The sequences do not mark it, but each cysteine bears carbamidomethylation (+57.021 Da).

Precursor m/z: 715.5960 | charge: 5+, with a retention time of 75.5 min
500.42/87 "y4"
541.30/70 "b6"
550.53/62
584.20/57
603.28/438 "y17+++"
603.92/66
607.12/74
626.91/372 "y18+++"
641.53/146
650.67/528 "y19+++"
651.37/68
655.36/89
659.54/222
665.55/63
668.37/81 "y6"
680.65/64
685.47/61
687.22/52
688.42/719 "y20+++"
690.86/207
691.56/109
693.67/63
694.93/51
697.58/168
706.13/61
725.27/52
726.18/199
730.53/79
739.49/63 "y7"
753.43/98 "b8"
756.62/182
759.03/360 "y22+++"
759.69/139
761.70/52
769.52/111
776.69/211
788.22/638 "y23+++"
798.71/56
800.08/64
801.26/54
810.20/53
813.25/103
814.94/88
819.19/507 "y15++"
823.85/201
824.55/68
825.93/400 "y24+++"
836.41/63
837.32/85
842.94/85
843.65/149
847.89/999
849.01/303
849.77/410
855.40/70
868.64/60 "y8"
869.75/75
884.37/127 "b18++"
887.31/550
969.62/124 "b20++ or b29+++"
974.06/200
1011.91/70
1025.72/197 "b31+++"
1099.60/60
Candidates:
- SVDPAAN[Deamidated]PYLALSVLLAAGLDGIKNKLEAPAPIDR	40%
- SVDPAANPYLALSVLLAAGLDGIKNKLEAPAPIDR with an M+1 precursor	15%
- SVDPAANPYLALSVLLAAGLDGIKN[Deamidated]KLEAPAPIDR	5%
- other	40%

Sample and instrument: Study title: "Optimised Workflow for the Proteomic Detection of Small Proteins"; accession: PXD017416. Species: Bacillus subtilis subsp. subtilis str. 168. The protease here was trypsin. Spectra were acquired by CID fragmentation. Expect fragment mass errors of up to 0.5 m/z.